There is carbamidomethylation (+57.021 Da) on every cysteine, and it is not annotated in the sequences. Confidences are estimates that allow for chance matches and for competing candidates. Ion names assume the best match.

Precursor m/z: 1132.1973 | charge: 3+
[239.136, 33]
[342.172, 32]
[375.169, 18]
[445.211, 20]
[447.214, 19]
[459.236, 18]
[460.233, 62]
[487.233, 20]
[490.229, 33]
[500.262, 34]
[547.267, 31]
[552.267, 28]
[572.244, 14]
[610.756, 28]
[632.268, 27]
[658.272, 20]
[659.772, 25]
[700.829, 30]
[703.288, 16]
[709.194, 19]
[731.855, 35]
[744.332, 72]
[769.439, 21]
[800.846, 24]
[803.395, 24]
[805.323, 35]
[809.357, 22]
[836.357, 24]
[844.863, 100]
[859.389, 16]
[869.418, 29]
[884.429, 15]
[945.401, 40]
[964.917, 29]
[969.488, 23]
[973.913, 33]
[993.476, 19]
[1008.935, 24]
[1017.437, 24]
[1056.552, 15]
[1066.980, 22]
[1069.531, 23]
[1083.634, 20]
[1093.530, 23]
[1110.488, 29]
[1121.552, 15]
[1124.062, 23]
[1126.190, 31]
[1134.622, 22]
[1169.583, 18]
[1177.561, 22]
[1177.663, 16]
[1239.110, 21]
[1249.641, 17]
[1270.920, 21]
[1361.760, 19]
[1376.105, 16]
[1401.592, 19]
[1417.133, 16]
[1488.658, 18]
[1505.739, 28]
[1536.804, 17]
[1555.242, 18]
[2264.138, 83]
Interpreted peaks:
460.233,y4
547.267,y5
552.267,y10-NH3²⁺
805.323,b7
1056.552,y10-CH4SO
1126.190,precursor-H2O³⁺
1177.561,y11
1505.739,y15
Candidate peptides:
1. CQGPNTFDSPNVVAEAMAGSLAGVM(ox)DVLSPESK 60%
Observed mass: 3393.570 Da

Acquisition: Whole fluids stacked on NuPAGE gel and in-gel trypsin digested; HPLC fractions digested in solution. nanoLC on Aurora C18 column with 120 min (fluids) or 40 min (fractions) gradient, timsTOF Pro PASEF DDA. Proteins were digested with trypsin. Recorded on timsTOF Pro.